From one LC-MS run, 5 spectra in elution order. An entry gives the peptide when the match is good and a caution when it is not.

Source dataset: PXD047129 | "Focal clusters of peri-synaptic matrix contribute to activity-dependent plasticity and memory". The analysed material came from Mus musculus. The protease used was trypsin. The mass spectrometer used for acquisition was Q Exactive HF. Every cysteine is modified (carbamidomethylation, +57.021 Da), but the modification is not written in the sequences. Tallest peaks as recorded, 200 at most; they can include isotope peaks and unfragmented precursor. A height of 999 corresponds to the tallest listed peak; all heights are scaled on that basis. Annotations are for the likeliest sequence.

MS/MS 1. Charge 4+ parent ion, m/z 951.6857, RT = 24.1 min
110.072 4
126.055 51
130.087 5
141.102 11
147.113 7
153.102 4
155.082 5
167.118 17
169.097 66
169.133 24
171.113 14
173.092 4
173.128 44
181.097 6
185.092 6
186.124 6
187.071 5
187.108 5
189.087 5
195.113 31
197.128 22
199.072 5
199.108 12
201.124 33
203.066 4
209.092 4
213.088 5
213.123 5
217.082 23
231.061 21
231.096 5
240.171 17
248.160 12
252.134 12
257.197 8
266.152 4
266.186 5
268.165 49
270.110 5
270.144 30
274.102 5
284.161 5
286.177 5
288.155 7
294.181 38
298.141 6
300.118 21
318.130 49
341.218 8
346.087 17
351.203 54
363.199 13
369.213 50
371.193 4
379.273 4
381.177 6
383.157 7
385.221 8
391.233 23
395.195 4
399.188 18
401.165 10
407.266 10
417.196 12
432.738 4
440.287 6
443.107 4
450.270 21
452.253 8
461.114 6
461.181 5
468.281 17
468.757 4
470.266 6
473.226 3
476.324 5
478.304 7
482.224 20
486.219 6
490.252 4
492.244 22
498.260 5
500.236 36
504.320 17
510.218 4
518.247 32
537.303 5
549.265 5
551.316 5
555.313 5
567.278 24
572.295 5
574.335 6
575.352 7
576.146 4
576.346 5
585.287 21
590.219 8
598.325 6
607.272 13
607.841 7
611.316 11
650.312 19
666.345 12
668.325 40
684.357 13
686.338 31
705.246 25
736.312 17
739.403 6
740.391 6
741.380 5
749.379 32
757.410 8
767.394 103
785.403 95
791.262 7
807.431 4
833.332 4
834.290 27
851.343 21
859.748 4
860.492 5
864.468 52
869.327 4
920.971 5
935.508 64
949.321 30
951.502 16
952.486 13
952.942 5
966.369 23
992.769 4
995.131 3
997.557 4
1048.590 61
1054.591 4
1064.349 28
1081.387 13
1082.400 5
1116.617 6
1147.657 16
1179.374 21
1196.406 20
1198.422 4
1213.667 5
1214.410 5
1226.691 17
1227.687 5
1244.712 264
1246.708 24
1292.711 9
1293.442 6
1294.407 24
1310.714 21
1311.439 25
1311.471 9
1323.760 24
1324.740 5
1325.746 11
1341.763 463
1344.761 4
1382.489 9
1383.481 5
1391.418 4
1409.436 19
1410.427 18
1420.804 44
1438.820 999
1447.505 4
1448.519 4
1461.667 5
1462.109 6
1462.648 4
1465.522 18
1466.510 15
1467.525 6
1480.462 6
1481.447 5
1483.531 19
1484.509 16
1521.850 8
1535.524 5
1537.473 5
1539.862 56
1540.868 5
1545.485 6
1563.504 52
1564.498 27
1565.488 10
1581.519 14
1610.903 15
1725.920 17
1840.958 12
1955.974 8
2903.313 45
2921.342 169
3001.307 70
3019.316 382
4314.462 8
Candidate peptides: no reliable match

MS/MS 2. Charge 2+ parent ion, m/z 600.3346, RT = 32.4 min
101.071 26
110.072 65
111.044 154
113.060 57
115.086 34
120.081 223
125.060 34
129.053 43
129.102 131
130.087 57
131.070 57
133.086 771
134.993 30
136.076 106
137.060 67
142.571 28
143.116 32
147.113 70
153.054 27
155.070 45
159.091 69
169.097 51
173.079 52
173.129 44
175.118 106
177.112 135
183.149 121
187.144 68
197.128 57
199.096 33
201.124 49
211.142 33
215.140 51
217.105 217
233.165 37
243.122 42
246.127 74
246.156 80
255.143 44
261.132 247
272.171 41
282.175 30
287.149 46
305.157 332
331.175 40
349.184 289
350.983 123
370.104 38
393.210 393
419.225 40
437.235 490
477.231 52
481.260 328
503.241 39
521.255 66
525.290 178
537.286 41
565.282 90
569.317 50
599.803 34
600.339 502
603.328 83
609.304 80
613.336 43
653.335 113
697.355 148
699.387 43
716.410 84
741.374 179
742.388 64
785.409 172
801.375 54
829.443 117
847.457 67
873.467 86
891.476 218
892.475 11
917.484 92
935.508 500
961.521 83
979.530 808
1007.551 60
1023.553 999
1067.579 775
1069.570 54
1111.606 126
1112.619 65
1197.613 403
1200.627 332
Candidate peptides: unknown

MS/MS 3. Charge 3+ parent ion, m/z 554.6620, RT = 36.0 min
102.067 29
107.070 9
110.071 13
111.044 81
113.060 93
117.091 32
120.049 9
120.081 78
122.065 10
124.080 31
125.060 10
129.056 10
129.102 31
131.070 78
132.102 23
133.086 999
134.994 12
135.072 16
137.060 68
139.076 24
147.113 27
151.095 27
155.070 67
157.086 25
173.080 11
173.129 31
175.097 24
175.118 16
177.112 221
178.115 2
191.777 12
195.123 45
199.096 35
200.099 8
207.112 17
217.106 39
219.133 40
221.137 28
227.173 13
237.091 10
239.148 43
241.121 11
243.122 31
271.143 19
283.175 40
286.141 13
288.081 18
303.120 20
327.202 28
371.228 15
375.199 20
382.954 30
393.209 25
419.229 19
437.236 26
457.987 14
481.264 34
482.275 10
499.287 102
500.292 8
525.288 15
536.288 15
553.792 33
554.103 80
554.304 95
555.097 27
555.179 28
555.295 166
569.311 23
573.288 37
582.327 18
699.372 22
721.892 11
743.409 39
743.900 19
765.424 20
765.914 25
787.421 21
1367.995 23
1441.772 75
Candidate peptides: unassigned

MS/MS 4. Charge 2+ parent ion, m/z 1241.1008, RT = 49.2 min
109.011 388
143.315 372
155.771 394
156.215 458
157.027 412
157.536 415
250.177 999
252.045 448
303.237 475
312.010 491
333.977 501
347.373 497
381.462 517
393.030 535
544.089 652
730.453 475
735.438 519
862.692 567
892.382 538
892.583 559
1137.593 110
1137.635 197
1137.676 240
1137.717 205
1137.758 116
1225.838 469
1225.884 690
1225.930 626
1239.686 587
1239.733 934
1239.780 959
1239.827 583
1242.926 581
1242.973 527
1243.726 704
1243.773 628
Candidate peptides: unassigned

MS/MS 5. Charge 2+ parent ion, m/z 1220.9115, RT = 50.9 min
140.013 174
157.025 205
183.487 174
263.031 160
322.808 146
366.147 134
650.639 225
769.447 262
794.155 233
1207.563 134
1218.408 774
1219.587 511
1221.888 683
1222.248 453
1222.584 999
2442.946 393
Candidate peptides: unknown